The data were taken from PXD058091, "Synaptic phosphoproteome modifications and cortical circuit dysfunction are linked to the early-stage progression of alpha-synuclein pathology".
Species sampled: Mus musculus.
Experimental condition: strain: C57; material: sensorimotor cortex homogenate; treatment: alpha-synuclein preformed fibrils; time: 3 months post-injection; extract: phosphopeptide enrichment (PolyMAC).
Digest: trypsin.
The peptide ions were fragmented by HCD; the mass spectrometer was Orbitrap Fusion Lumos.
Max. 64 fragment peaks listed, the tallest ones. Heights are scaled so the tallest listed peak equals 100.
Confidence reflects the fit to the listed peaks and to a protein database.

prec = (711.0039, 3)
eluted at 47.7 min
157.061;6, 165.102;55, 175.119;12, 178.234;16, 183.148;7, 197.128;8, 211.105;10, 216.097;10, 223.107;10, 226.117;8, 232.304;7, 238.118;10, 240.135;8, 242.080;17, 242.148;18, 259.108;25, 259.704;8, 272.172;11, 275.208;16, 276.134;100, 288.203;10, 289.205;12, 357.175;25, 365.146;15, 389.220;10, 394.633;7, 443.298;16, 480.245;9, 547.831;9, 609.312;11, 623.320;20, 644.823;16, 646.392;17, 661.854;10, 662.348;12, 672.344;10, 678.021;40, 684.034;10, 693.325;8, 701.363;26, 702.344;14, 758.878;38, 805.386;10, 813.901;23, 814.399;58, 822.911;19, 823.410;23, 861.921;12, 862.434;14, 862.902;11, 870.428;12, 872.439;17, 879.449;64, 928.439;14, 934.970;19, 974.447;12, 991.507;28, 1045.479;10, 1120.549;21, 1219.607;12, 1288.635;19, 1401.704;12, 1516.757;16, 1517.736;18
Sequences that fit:
1) FQIQDIS[+79.9663]VETEDNKEKK, very high
Elemental formula: C88H144N23O36P | Explained intensity: 44% | Cleavages seen: 7 of 16
Ion assignments:
b2 276.13
y15-H3PO4++ 879.45
y13-H3PO4++ 758.88
y8 991.51
y12-H3PO4++ 701.36
internal-IQD 357.18
b2-NH3 259.11
y14-H3PO4++ 13C 823.41
y9 1120.55
y14-H3PO4++ 822.91
y11-H3PO4 1288.64
internal-QI 242.15
y5 646.39
y11-H3PO4++ 644.82
y13-H3PO4 1516.76
y2 275.21
y15++ 928.44
y10 1219.61
b3 389.22